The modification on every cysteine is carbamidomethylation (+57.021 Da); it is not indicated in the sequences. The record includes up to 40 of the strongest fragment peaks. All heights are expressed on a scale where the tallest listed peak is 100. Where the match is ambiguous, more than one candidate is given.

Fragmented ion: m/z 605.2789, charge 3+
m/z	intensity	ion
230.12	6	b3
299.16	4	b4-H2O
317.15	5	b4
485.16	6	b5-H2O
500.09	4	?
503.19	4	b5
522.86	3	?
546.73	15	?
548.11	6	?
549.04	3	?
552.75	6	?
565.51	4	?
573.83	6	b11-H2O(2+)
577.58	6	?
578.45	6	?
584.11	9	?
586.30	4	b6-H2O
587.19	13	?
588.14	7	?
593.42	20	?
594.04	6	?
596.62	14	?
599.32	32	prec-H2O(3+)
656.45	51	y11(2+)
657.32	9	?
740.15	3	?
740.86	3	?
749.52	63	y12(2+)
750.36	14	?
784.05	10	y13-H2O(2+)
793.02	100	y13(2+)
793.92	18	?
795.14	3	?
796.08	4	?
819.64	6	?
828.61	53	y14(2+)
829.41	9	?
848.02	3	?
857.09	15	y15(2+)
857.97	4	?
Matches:
1) TGASWTDNIM(ox)AQKCSK | 90%
Formula: C74H120N22O27S2
Theoretical neutral mass: 1812.8135 Da
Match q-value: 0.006
Measured neutral mass: 1812.815 Da

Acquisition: Conditions of this sample: run type: standard; material: synthetic tryptic peptide pool. Acquisition details: instrument Orbitrap Fusion ETD, fragmentation CID. The fragment scans are low resolution (about ±0.5 m/z). Sample: chemically synthesised peptides.